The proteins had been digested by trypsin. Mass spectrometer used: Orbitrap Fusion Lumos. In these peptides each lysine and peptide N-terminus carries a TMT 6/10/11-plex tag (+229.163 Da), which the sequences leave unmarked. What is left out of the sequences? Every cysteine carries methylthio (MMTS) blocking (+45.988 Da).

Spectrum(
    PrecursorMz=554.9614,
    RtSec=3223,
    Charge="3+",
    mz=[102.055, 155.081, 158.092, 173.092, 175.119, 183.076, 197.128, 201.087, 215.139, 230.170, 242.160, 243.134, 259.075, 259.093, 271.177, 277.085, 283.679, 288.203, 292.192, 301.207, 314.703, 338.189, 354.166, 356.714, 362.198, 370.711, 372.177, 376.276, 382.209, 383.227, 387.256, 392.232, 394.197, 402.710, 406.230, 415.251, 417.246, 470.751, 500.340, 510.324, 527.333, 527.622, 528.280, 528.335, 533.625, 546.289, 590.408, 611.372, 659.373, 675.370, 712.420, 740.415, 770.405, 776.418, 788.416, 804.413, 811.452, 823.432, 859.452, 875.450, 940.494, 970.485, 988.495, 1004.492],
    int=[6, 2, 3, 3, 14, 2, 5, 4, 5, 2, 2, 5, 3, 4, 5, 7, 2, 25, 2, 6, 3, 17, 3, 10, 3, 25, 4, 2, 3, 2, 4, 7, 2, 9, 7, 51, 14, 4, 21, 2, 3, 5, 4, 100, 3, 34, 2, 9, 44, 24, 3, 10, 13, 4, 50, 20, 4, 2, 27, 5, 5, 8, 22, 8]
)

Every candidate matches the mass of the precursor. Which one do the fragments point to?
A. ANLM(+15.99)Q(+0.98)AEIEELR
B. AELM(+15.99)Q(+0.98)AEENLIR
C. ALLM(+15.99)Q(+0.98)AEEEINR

A fits best. The counts of b and y ions that match are 15 for A, 3 for B and 2 for C.

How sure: confident
Explained peaks: 102.06 Imm-E | 158.09 y1-NH3 | 173.09 internal Q(+0.98)A-CO | 175.12 y1 | 201.09 internal Q(+0.98)A | 215.14 internal EI-CO | 230.17 cleaved tag | 243.13 internal EI | 259.09 internal EE | 271.18 y2-NH3 | 277.09 internal M(+15.99)Q(+0.98) | 288.20 y2 | 301.21 b1 | 354.17 internal EIE-H2O | 372.18 internal EIE | 387.26 a2 | 415.25 b2 | 417.25 y3 | 500.34 a3 | 510.32 b3-H2O | 528.28 y4-H2O | 528.34 b3 | 533.63 parent-CH4SO+++ | 546.29 y4 | 611.37 b4-CH4SO | 659.37 y5 | 675.37 b4 | 740.42 b5-CH4SO | 770.41 y6-H2O | 776.42 a5 | 788.42 y6 | 804.41 b5 | 811.45 b6-CH4SO | 859.45 y7 | 875.45 b6 | 940.49 b7-CH4SO | 970.49 y8-H2O | 988.50 y8 | 1004.49 b7